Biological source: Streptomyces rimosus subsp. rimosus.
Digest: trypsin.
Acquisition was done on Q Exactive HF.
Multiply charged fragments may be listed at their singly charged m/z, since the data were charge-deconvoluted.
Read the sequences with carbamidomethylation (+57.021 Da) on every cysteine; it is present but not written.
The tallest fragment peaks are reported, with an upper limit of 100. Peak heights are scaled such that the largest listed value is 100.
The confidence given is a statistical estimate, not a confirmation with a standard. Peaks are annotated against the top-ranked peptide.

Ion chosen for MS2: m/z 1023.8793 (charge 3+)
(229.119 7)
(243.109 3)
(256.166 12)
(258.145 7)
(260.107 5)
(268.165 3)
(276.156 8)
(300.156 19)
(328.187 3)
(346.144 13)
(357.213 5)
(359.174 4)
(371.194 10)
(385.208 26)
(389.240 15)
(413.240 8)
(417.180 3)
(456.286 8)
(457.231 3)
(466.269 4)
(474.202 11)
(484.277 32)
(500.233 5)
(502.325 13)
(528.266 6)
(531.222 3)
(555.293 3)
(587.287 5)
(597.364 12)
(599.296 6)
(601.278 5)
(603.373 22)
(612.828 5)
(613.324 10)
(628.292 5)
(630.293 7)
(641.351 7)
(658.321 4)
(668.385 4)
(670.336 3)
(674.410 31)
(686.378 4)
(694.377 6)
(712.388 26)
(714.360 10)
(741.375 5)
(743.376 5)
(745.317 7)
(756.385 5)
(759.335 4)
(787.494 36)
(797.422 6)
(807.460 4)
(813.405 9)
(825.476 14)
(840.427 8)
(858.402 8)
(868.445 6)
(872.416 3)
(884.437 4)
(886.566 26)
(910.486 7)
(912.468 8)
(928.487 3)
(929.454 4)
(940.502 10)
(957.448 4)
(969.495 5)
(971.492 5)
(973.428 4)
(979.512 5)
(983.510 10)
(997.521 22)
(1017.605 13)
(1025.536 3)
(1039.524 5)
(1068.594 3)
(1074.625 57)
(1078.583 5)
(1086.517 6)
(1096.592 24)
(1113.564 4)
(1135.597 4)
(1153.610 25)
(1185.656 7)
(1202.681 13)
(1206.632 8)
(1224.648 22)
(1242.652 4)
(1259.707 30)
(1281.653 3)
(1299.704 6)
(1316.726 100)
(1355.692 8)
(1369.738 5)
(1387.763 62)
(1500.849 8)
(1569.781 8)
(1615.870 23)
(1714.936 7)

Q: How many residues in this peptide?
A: Residue count: 31.

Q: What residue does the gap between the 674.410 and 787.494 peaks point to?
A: A gap of 113.084 fits leucine or isoleucine (L/I), residue mass 113.084.

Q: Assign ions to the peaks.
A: 276.156 y_2+ +EK, 389.240 y_3+ +L, 502.325 y_4+ +L, 603.373 y_5+ +T, 674.410 y_6+ +A, 787.494 y_7+ +L, 886.566 y_8+ +V, 1017.605 y_9+ +M, 1074.625 y_10+ +G, 1202.681 y_11+ +Q, 1259.707 y_12+ +G, 1316.726 y_13+ +G, 1387.763 y_14+ +A, 1500.849 y_15+ +I, 1615.870 y_16+ +D, 1714.936 y_17+ +V, 256.166 b_3+ +AIA, 385.208 b_4+ +E, 484.277 b_5+ +V, 597.364 b_6+ +L, 712.388 b_7+ +D, 825.476 b_8+ +L, 940.502 b_9+ +D, 997.521 b_10+ +G, 1096.592 b_11+ +V, 1153.610 b_12+ +G, 1224.648 b_13+ +A, 1355.692 b_14+ +M, 1569.781 b_16+ +VD, 258.145 y_2-H2O+, 1185.656 y_11-NH3+, 1299.704 y_13-NH3+, 466.269 b_5-H2O+, 807.460 b_8-H2O+, 979.512 b_10-H2O+, 1078.583 b_11-H2O+, 1135.597 b_12-H2O+, 1206.632 b_13-H2O+, 357.213 a_4+, 456.286 a_5+, 1068.594 a_11+, 229.119 internal EV, 243.109 internal GGQ, 260.107 internal GAM, 300.156 internal AEV, 328.187 internal VLD, 346.144 internal MVD, 359.174 internal VGAM, 413.240 internal IAEV, 417.180 internal AMVD, 457.231 internal EVLD

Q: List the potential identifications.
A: AIAEVLDLDGVGAMVDIAGGQGMVLATLLEK [confident]

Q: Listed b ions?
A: b3, b4, b5, b6, b7, b8, b9, b10, b11, b12, b13, b14 and b16.

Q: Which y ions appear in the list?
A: y2, y3, y4, y5, y6, y7, y8, y9, y10, y11, y12, y13, y14, y15, y16 and y17.